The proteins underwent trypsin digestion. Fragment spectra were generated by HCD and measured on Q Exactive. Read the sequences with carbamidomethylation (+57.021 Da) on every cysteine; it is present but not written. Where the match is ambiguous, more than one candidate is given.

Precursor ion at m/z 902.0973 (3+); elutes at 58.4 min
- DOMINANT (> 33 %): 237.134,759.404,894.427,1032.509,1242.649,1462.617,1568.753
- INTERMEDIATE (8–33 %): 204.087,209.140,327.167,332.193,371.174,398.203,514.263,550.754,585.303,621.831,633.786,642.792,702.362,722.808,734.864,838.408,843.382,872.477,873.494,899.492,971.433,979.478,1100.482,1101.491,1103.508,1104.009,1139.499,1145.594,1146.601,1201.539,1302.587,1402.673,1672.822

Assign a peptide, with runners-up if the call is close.
LREDAEEQETTCPICLGEIQNAK
Confidence in the match: 99%

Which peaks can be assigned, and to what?
332.193 y3, 759.404 y7, 872.477 y8, 1032.509 y9, 1145.594 y10, 1242.649 y11, 621.831 y11^2, 1402.673 y12, 514.263 b4, 585.303 b5, 843.382 b7, 971.433 b8, 1100.482 b9, 550.754 b9^2, 1201.539 b10, 1302.587 b11, 1462.617 b12, 642.792 b11-H2O^2, 722.808 b12-H2O^2, 371.174 CPI internal, 1101.491 b9 13C, 1146.601 y10 13C

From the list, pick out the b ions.
b4, b5, b7, b8, b9, b10, b11 and b12.

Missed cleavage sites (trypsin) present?
Yes; the enzyme missed 1, after R2.

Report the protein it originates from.
Probable E3 ubiquitin-protein ligase DTX3 (Dtx3, Q80V91), residues 153 to 175.